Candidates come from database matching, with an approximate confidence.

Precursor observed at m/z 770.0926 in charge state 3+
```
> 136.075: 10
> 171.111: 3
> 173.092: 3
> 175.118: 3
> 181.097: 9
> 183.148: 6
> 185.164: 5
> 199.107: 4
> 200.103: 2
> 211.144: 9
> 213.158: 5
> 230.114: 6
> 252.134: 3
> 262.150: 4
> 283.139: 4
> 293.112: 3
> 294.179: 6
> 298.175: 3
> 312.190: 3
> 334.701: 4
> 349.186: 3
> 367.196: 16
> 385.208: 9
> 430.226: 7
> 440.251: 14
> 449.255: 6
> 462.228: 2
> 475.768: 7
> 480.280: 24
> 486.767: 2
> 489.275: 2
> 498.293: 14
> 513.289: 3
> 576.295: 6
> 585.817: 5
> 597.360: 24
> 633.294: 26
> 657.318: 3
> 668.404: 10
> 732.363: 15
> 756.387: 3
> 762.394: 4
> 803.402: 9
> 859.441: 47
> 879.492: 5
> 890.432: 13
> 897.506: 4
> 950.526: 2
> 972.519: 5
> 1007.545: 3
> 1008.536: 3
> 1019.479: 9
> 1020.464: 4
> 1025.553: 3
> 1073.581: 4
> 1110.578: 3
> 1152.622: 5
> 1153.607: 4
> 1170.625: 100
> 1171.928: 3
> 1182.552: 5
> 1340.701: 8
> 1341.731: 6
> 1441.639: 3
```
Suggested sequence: (+26.02)-IASSIVAQTAGIPTLPWSGSGLR
Confidence: 85%
Theoretical neutral mass: 2307.2587 Da; Error: -1.2 ppm; Share of listed intensity explained: 67%; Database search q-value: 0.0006; From protein: Acetyl-CoA carboxylase 1 (Acaca, Q5SWU9); Taxon: Mus musculus; Observed mass: 2307.256 Da; Residues whose order the peaks leave open: I1-A2, Q8-T9, A10-G11, W17-S18, G19-L22
Labelled peaks:
171.111: internal VA
173.092: internal TA
175.118: y1
181.097: internal PT-H2O
183.148: a2
185.164: internal IV-CO
199.107: internal PT
200.103: internal AQ
211.144: b2
213.158: internal IV
230.114: internal QT
294.179: internal IPT-H2O
298.175: b3
312.190: internal IPT
367.196: b4-H2O
385.208: b4
430.226: y8++
480.280: b5-H2O
486.767: y9++
489.275: y5
498.293: b5
585.817: y11++
597.360: b6
668.404: b7
762.394: y7
859.441: y8
879.492: b9-H2O
897.506: b9
950.526: b10-H2O
972.519: y9
1007.545: b11-H2O
1008.536: b11-NH3
1025.553: b11
1073.581: y10
1152.622: y11-H2O
1153.607: y11-NH3
1170.625: y11

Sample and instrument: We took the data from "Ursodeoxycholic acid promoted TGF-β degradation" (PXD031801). The sample is from Mus musculus. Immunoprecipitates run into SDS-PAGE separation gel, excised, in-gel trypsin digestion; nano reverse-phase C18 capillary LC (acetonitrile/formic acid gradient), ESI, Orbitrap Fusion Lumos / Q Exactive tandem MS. Experimental condition: strain: HEK293T; material: immunoprecipitate from cells. Proteins were subjected to digestion with trypsin. The fragmentation method was HCD, and the measurements were made on Orbitrap Fusion Lumos.